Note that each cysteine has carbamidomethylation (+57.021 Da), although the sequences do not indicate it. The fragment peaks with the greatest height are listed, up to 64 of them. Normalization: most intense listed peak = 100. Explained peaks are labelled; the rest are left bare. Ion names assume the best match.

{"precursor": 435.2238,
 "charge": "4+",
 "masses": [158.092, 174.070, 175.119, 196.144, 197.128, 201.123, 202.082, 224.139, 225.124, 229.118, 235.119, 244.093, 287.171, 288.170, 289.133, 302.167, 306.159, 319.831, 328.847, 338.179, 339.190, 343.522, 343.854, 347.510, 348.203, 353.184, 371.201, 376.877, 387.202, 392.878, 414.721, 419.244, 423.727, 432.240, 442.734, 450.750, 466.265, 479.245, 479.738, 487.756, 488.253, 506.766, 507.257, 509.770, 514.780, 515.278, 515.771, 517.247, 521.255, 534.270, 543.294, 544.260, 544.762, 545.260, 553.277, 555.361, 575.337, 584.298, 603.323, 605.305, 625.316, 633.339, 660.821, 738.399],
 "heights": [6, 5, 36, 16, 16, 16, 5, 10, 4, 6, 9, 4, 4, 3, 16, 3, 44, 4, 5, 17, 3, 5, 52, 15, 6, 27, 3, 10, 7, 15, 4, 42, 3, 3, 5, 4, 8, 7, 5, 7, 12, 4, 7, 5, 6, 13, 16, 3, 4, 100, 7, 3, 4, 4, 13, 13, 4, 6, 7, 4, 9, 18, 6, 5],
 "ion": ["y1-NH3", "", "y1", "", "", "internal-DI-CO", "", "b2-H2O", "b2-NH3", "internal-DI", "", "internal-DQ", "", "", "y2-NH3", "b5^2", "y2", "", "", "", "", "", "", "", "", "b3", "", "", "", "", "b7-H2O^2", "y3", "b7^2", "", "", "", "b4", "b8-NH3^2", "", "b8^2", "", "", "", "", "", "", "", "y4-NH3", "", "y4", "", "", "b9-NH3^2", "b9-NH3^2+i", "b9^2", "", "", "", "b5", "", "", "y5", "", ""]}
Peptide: QLE(-18.01)LHKDQMVDIMR
Confidence: low, 60%
Other possibilities: QLELHKD(-18.01)QMVDIMR [very low, 25%]
The peaks do not settle the modification site.
Source protein: Serine-protein kinase ATM (ATM, Q13315)
Organism: Homo sapiens
Precursor neutral mass: 1736.866 Da

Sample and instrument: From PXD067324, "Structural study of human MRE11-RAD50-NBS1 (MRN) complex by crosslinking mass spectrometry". This one is from Homo sapiens. Conditions of this sample: material: purified recombinant MRN complex with ATM and DNA; strain: Expi293F (expression host); treatment: BS3 crosslinking with 80 bp dsDNA, ATP and ATM; extract: in-gel trypsin digest. The digest was prepared with trypsin. Mass spectrometer used: Orbitrap Exploris 480. The peak lists were processed by MaxQuant, which moves fragments of known charge to their 1+ m/z.